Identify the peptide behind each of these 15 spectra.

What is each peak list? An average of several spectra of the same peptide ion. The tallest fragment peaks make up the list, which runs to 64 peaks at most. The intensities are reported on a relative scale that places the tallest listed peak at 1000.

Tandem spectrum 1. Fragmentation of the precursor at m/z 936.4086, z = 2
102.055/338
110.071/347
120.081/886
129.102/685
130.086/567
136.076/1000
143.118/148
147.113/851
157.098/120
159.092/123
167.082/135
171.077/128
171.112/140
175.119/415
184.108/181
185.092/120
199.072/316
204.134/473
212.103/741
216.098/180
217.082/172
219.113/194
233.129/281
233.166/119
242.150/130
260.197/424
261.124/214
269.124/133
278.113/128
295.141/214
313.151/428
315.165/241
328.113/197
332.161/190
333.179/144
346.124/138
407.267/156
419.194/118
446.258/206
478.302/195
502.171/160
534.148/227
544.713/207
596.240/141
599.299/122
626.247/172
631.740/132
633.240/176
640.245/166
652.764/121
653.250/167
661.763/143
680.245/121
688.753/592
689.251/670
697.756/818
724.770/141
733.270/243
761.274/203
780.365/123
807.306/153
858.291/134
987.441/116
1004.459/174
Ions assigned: 102.055: a1, 120.081: imm(F), 129.102: y1-H2O, 130.086: y1-NH3, 136.076: imm(Y), 147.113: y1, 199.072: b2-H2O, 217.082: b2, 260.197: y2, 328.113: b3-H2O, 346.124: b3, 407.267: y3, 478.302: y4
Best match: ESEYNLDNLYDAFLK with a potassium ion in place of a proton (+37.956 Da); the site is not settled
Confidence: 90%
Source protein: 2-isopropylmalate synthase (leuA, P09151)
Protein positions: 348-362

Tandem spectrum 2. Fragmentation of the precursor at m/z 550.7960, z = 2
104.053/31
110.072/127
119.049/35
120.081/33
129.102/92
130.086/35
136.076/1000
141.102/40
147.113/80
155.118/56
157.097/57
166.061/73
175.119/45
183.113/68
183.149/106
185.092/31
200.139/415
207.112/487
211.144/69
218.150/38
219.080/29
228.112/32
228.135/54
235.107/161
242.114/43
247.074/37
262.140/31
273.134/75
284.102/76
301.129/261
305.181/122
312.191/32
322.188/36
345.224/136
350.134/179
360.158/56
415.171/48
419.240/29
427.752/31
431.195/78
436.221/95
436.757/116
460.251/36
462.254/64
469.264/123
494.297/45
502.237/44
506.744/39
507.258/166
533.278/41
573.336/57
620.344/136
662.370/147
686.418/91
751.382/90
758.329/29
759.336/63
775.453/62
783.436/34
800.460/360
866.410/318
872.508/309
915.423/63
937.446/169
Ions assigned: 110.072: imm(H), 136.076: imm(Y), 175.119: y1, 273.134: a2, 301.129: b2, 345.224: y3, 415.171: b3, 460.251: y4, 469.264: y8^2, 573.336: y5, 686.418: y6, 783.436: y7-NH3, 800.460: y7
Best match: YHNLLDIGR
Confidence: 99%
Share of listed intensity explained: 33%
Bond coverage: 7 of 8
Source protein: Glycolate oxidase iron-sulfur subunit (glcF, P52074)
Protein positions: 91-99

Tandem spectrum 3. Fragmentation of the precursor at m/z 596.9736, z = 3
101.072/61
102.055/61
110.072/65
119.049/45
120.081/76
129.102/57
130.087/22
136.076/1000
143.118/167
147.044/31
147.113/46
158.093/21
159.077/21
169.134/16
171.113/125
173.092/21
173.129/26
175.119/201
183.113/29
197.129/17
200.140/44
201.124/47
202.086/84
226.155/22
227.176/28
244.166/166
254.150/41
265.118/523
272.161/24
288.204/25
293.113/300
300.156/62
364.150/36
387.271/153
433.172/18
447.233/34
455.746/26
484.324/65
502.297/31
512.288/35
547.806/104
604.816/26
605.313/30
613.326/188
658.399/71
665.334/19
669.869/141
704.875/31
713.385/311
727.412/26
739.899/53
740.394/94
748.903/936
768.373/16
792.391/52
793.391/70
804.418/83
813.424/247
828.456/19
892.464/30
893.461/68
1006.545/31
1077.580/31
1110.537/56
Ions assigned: 102.055: imm(E), 110.072: imm(H), 136.076: imm(Y), 158.093: y1-NH3, 159.077: int(AS), 173.129: int(SL-CO), 175.119: y1, 183.113: int(SL-H2O), 201.124: int(SL), 254.150: int(ASL-H2O), 265.118: a2, 272.161: int(ASL), 288.204: y2, 293.113: b2, 364.150: b3, 387.271: y3, 433.172: b4-H2O, 447.233: y7-NH3^2, 455.746: y7^2, 502.297: y4, 512.288: y8^2, 547.806: y9^2, 604.816: y10-NH3^2, 605.313: y10-NH3^2 13C, 613.326: y10^2, 658.399: y5, 669.869: y11^2, 704.875: y12-NH3^2, 713.385: y12^2, 739.899: y13-H2O^2, 740.394: y13-NH3^2, 748.903: y13^2, 804.418: y14-H2O^2, 813.424: y14^2, 893.461: y7-NH3, 1006.545: y8-NH3, 1077.580: y9-NH3
Best match: YEASLMALHDRDVIR
Confidence: 99%
Share of listed intensity explained: 78%
Bond coverage: 13 of 14
Source protein: Formate acetyltransferase 1 (pflB, P09373)
Protein positions: 507-521

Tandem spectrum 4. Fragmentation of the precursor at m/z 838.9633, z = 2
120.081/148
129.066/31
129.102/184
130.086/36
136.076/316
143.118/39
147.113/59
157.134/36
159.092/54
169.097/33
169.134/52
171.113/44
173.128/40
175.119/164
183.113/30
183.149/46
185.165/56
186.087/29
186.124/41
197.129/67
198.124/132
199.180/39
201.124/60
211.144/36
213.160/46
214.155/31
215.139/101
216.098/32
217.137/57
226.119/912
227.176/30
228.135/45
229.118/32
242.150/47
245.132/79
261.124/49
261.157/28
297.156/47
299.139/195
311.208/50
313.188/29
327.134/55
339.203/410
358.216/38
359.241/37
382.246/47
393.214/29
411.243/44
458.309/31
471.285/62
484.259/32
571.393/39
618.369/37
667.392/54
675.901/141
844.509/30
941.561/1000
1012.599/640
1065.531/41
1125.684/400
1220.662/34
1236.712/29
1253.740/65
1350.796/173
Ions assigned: 136.076: imm(Y), 143.118: int(VA-CO), 169.097: int(AP), 171.113: int(VA), 175.119: y1, 185.165: int(IV-CO), 198.124: int(PQ-CO), 199.180: int(II-CO), 213.160: int(IV), 214.155: int(QI-CO), 226.119: int(PQ), 227.176: int(II), 242.150: int(QI), 261.124: int(YP), 299.139: a2, 313.188: int(QIA), 327.134: b2, 339.203: int(PQI), 359.241: y3, 458.309: y4, 471.285: y8^2, 484.259: int(PC[Carbamidomethyl]II), 571.393: y5, 667.392: y12-NH3^2, 675.901: y12^2, 844.509: y7, 941.561: y8, 1012.599: y9, 1125.684: y10, 1236.712: y11-NH3, 1253.740: y11, 1350.796: y12
Best match: YYPQIAPC[Carbamidomethyl]IIVAIR
Confidence: 99%
Share of listed intensity explained: 76%
Bond coverage: 10 of 13
Source protein: NAD-capped RNA hydrolase NudC (nudC, P32664)
Protein positions: 123-136

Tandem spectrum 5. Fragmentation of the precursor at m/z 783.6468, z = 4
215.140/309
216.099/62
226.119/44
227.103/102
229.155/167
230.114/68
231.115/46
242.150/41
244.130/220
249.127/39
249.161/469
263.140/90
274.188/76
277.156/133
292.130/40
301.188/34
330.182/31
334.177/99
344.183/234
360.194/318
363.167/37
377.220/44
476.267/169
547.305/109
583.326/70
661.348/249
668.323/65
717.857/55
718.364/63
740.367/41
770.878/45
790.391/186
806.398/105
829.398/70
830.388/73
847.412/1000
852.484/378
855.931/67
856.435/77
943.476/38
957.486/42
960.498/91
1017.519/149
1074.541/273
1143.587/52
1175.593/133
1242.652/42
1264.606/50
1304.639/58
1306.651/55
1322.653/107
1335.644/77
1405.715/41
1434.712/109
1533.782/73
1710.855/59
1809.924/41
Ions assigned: 216.099: int(TGG), 231.115: int(MV), 242.150: int(IGA), 249.127: int(FT), 249.161: a2, 274.188: y2, 277.156: b2, 292.130: int(GAY), 334.177: b3, 363.167: int(FTGG), 476.267: y4, 547.305: y5, 661.348: y6, 740.367: b7, 770.878: b14^2, 790.391: y7, 806.398: b15^2, 829.398: y8-H2O, 830.388: y8-NH3, 847.412: y8, 855.931: b16^2, 856.435: b16^2 13C, 943.476: y9-NH3, 960.498: y9, 1017.519: y10, 1074.541: y11, 1175.593: y12, 1304.639: y13-H2O, 1322.653: y13, 1710.855: b16, 1809.924: b17
Best match: YIGAYTALMDGRLDAVVFTGGIGENAAMVR
Confidence: 99%
Share of listed intensity explained: 60%
Bond coverage: 17 of 29
Source protein: Acetate kinase (ackA, P0A6A3)
Protein positions: 313-342

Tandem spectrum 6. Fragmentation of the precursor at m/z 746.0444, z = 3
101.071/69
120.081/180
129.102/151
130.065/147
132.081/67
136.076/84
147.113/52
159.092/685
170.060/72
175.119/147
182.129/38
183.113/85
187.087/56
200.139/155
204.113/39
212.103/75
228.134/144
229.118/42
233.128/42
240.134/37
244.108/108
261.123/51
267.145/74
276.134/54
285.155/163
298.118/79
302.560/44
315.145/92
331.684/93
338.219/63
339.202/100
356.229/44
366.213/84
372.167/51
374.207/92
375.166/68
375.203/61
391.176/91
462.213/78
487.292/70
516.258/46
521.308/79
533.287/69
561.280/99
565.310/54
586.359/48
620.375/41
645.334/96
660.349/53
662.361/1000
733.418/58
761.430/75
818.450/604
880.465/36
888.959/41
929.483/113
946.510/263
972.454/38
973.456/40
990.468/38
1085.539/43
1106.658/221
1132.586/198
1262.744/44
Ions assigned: 101.071: imm(Q), 120.081: imm(F), 136.076: imm(Y), 159.092: imm(W), 175.119: y1, 212.103: int(PN), 229.118: int(VE), 244.108: b2, 276.134: int(GFA), 285.155: int(QGV), 315.145: int(WQ), 331.684: y5^2, 372.167: int(WQG), 375.166: int(PNY), 375.203: int(GFAV), 391.176: b3, 462.213: b4, 533.287: a5, 561.280: b5, 565.310: y4, 645.334: y5-NH3, 660.349: b6, 662.361: y5, 761.430: y6, 818.450: y7, 929.483: y8-NH3, 946.510: y8, 1132.586: y9
Best match: WGFAVVEN[Deamidated]SLWQGVPNYLR
Confidence: 99%
Share of listed intensity explained: 65%
Bond coverage: 12 of 18
Source protein: Phosphoenolpyruvate carboxylase (ppc, P00864)
Protein positions: 204-222

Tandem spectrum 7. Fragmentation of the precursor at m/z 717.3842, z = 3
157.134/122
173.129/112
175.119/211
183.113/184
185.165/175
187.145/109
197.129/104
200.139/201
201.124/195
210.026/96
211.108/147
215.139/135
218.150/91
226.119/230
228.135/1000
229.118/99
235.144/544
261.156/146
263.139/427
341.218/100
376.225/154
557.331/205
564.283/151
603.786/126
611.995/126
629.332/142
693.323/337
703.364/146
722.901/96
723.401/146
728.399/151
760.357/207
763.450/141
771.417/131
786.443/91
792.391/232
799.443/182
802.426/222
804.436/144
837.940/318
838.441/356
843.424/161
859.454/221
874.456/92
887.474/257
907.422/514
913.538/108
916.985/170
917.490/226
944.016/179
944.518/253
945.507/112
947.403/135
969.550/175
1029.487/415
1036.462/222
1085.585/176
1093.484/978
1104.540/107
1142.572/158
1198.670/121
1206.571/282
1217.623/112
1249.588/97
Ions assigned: 200.139: y2-H2O, 201.124: y2-NH3, 218.150: y2, 228.135: int(VAG), 235.144: a2, 263.139: b2, 341.218: int(IVAG), 376.225: b3, 557.331: y5, 838.441: y16^2, 913.538: y8, 944.518: y18^2, 1085.585: y10, 1198.670: y11
Best match: YVIVAGN[Deamidated]AYLGDKVEPELAK
Confidence: 90%
Share of listed intensity explained: 29%
Bond coverage: 8 of 19
Source protein: Gamma-glutamylputrescine oxidoreductase (puuB, P37906)
Protein positions: 229-248

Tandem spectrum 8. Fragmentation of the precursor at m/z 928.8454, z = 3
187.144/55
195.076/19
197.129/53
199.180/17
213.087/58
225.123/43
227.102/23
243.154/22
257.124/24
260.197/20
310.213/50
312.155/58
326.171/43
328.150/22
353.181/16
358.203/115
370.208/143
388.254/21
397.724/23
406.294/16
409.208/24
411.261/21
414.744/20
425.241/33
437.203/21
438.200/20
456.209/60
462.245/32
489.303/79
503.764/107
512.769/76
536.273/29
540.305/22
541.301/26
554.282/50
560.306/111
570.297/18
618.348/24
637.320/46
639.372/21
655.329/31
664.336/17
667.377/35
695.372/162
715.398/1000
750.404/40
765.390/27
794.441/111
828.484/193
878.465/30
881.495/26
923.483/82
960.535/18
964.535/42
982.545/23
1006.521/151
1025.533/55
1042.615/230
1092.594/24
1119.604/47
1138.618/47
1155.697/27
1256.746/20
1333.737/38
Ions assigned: 213.087: int(PD), 227.102: int(PE), 257.124: int(QQ), 260.197: y2, 326.171: int(PDI), 328.150: int(PET), 358.203: y6^2, 370.208: int(LQQ), 388.254: y3, 414.744: y7^2, 425.241: int(PDIV), 456.209: int(PETQ), 489.303: y4, 554.282: int(PDIVE), 618.348: y5, 655.329: int(PDIVET), 715.398: y6, 828.484: y7, 960.535: y17-H2O^2, 1042.615: y9, 1155.697: y10, 1256.746: y11
Best match: C[Carbamidomethyl]LFGKLQQPDIVETLITLPETQLK
Confidence: 90%
Share of listed intensity explained: 54%
Bond coverage: 9 of 23
Source protein: PTS system galactitol-specific EIIA component (gatA, P69828)
Protein positions: 115-138

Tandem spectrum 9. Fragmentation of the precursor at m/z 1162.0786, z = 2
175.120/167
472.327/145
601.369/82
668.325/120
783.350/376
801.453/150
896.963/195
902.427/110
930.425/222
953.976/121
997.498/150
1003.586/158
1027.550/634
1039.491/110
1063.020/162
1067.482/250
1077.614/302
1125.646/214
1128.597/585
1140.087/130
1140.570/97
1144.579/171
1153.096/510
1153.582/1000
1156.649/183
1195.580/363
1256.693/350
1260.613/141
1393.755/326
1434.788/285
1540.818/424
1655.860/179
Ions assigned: 175.120: y1, 472.327: y4, 601.369: y5, 668.325: b6, 783.350: b7, 801.453: y7, 896.963: y15^2, 902.427: a8, 930.425: b8, 953.976: y16^2, 997.498: y17^2, 1027.550: y9, 1039.491: a9, 1063.020: y18^2, 1067.482: b9, 1128.597: y10, 1153.582: p-NH3^2, 1195.580: b10, 1256.693: y11, 1393.755: y12, 1540.818: y13, 1655.860: y14
Best match: VVMSNHDFHKTPEAEEIIAR
Confidence: 99%
Share of listed intensity explained: 74%
Bond coverage: 14 of 19
Source protein: 3-dehydroquinate dehydratase (aroD, P05194)
Protein positions: 138-157

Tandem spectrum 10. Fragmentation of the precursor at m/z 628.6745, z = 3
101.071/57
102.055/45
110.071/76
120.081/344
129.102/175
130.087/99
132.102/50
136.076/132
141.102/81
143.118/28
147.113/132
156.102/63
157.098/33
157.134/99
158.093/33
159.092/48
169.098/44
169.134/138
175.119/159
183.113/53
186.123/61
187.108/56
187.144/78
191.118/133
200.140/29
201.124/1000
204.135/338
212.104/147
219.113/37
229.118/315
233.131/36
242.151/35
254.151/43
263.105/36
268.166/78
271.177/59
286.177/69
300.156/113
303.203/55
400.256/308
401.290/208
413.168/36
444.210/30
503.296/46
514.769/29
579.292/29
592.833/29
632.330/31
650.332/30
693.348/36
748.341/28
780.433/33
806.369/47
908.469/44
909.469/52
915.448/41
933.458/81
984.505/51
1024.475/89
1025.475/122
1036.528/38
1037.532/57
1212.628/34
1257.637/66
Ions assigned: 102.055: imm(E), 129.102: y1-H2O, 130.087: y1-NH3, 141.102: int(PA-CO), 147.113: y1, 157.098: int(VG), 169.098: int(PA), 186.123: y2-H2O, 187.108: y2-NH3, 201.124: a2, 204.135: y2, 212.104: int(PN), 229.118: b2, 254.151: int(PVG), 286.177: y3-NH3, 300.156: b3, 303.203: y3, 400.256: y4, 514.769: y10-H2O^2, 915.448: y9-H2O, 933.458: y9, 1257.637: y12
Best match: DIALTIPNLPADEVPVGK plus a sodium ion in place of a proton (+21.982 Da), site not determined
Confidence: 90%
Source protein: Serine--tRNA ligase (serS, P0A8L1)
Protein positions: 98-115

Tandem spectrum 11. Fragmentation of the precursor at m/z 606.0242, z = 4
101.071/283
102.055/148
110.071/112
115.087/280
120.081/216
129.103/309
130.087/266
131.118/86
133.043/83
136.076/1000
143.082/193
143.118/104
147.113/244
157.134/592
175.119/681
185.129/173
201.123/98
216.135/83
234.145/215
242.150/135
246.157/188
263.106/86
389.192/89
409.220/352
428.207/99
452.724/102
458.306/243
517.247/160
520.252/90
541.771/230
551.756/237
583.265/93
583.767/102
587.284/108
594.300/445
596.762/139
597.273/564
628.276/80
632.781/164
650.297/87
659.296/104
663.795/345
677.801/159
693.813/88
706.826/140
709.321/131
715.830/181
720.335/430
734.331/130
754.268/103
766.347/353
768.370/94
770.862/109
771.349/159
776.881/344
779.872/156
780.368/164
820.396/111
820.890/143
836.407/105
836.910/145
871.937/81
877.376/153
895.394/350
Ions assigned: 101.071: imm(Q), 102.055: imm(E), 133.043: imm(C(cam)), 136.076: imm(Y), 157.134: a2, 175.119: y1, 185.129: b2, 246.157: y2, 409.220: y3, 520.252: y4-NH3, 594.300: y5, 709.321: y6, 766.347: y7, 877.376: y8-H2O, 895.394: y8
Best match: ALQGEQGVVEC[Carbamidomethyl]AYVEGDGQYAR, carrying a sodium ion in place of a proton (+21.982 Da) at an undetermined site
Confidence: 90%
Source protein: Malate dehydrogenase (mdh, P61889)
Protein positions: 241-262

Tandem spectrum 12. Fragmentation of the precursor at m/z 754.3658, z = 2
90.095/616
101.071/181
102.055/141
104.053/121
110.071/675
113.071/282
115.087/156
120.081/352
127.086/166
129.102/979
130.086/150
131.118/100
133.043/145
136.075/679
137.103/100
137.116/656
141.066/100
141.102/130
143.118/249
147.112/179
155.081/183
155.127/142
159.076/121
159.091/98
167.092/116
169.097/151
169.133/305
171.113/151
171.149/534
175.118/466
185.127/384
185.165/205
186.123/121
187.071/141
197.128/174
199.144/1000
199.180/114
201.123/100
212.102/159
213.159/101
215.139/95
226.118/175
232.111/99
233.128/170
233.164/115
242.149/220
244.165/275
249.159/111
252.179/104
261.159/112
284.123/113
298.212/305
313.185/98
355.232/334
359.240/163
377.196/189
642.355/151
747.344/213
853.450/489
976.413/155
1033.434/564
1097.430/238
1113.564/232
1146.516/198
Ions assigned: 104.053: imm(M), 171.149: a2, 175.118: y1, 199.144: b2, 298.212: b3, 377.196: y3, 747.344: y7-CH4SO, 976.413: y10-CH4SO, 1033.434: y11-CH4SO, 1097.430: y11, 1146.516: y12-CH4SO
Best match: VVVLGGGDTAM[Oxidation]DCVR
Confidence: 90%
Share of listed intensity explained: 25%
Bond coverage: 5 of 14

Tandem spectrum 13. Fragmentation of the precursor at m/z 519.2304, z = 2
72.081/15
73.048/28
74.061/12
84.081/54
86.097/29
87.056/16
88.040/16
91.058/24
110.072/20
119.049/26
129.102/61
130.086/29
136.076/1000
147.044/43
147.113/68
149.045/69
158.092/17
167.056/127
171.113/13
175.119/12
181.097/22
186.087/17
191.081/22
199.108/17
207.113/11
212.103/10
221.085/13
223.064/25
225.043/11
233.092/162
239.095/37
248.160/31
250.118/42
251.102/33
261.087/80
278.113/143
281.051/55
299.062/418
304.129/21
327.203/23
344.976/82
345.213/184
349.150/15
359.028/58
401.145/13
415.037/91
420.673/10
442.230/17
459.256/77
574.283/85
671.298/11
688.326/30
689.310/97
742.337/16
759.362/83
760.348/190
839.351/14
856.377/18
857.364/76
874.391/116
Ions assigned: 74.061: imm(T), 84.081: imm(K-NH3), 87.056: imm(N), 88.040: imm(D), 129.102: y1-H2O, 130.086: y1-NH3, 136.076: imm(Y), 147.113: y1, 158.092: int(NA-CO), 171.113: int(PT-CO), 181.097: int(PT-H2O), 186.087: int(NA), 199.108: int(PT), 212.103: int(NP), 248.160: y2, 250.118: a2, 261.087: b2-NH3, 278.113: b2, 327.203: y3-H2O, 345.213: y3, 349.150: b3, 442.230: y4-NH3, 459.256: y4, 574.283: y5, 671.298: y6-H2O, 689.310: y6, 742.337: y7-H2O, 760.348: y7, 856.377: y8-H2O, 857.364: y8-NH3, 874.391: y8
Best match: YNAN[Deamidated]DNPTK
Confidence: 99%
Share of listed intensity explained: 62%
Bond coverage: 8 of 8
Source protein: Bifunctional aldehyde-alcohol dehydrogenase AdhE (adhE, P0A9Q7)
Protein positions: 751-759

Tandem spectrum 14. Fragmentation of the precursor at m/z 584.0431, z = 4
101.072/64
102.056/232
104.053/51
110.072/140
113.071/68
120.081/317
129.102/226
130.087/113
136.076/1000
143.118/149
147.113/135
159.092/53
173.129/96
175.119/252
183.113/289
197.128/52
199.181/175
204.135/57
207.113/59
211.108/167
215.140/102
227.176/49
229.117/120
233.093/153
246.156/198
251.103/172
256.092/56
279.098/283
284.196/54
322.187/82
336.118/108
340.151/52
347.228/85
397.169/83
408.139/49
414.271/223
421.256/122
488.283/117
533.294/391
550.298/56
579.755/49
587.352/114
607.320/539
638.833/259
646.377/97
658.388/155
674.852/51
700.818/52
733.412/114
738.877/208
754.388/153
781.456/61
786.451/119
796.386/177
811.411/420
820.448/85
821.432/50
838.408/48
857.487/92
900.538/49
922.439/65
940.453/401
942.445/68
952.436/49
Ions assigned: 102.056: imm(E), 110.072: imm(H), 129.102: y1-H2O, 130.087: y1-NH3, 136.076: imm(Y), 147.113: y1, 251.103: a2, 279.098: b2, 336.118: b3, 347.228: y3, 533.294: y5, 579.755: b10^2, 646.377: y6, 700.818: b12^2, 733.412: y7, 820.448: y8
Best match: YDGLDAEKHEIELSSLGESLK
Confidence: 99%
Share of listed intensity explained: 34%
Bond coverage: 10 of 20

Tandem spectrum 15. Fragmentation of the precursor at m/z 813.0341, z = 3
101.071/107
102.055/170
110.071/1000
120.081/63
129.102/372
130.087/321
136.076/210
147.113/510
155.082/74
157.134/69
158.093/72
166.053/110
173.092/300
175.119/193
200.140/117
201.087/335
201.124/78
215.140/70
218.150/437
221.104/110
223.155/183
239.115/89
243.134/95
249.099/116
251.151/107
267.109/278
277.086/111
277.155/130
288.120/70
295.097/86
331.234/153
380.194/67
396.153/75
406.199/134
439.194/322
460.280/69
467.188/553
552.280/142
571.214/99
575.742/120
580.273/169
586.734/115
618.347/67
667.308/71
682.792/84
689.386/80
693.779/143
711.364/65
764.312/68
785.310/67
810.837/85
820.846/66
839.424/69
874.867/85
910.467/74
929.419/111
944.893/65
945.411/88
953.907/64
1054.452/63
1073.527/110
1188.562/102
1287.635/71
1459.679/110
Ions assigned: 101.071: imm(Q), 102.055: imm(E), 110.071: imm(H), 129.102: y1-H2O, 130.087: y1-NH3, 136.076: imm(Y), 147.113: y1, 173.092: a2, 200.140: y2-H2O, 201.087: b2, 201.124: y2-NH3, 218.150: y2, 223.155: int(HI-CO), 239.115: int(EH-CO), 249.099: int(EH-H2O), 251.151: int(HI), 267.109: int(EH), 277.155: y5^2, 331.234: y3, 380.194: int(EHI), 396.153: int(EEH), 439.194: a4, 467.188: b4, 552.280: a5, 575.742: b11^2, 580.273: b5, 667.308: b6, 682.792: b13^2, 711.364: y7, 764.312: b14^2, 839.424: y8, 910.467: y9, 929.419: y18^2, 1073.527: y10, 1188.562: y11, 1287.635: y12, 1459.679: y14
Best match: AEEHISSSHGDVDYAQASAELAK, carrying a sodium ion in place of a proton (+21.982 Da) at an undetermined site
Confidence: 99%
Source protein: ATP synthase epsilon chain (atpC, P0A6E6)
Protein positions: 102-124

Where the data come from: The sample was sourced from Escherichia coli. The peptide ions were fragmented by HCD.